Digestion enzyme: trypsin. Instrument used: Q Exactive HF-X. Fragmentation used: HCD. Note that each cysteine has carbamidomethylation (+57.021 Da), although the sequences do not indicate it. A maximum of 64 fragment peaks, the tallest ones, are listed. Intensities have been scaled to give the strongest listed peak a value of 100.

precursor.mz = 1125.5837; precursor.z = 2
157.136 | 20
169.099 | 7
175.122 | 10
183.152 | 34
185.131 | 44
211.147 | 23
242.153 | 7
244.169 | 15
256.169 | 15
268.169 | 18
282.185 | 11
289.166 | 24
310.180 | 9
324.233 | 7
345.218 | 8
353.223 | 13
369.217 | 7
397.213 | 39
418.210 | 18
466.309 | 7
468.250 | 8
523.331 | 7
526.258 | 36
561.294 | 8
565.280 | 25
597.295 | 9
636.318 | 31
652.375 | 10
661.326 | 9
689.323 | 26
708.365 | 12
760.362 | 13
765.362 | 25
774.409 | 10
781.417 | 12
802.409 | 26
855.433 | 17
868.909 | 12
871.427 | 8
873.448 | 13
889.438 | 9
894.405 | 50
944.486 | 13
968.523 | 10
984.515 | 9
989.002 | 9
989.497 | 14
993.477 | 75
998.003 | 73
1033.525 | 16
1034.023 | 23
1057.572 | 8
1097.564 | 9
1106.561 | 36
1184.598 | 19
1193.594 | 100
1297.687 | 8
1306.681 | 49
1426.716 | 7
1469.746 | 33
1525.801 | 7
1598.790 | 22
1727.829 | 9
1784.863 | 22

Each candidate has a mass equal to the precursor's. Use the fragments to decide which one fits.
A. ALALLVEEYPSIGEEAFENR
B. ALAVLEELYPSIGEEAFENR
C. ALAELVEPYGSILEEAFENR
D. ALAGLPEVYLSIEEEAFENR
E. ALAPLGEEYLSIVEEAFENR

Answer: E
Match counts for b and y ions: 11 for A, 11 for B, 11 for C, 15 for D and 27 for E.

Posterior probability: 99%
What each peak is: y10 (1193.594) | y8 (993.477) | y17^2+ (998.003) | y7 (894.405) | y11 (1306.681) | b2 (185.131) | PLGE internal (397.213) | PLGEE internal (526.258) | y9 (1106.561) | PL-28 internal (183.152) | y12 (1469.746) | y5 (636.318) | PLGEEY internal (689.323) | y4 (565.280) | y6 (765.362) | y2 (289.166) | PL internal (211.147) | y18^2+ 13C (1034.023) | y13 (1598.790) | y15 (1784.863) | a2 (157.136) | PLG internal (268.169) | y3 (418.210) | y18^2+ (1033.525) | b3 (256.169) | y17-17^2+ (989.497) | b4 (353.223) | b9 (944.486) | b8 (781.417) | LAP internal (282.185) | b7 (652.375) | y1 (175.122) | y17-18^2+ (989.002) | y10^2+ (597.295) | y14 (1727.829) | b10 (1057.572) | b6 (523.331) | b5 (466.309) | AP internal (169.099)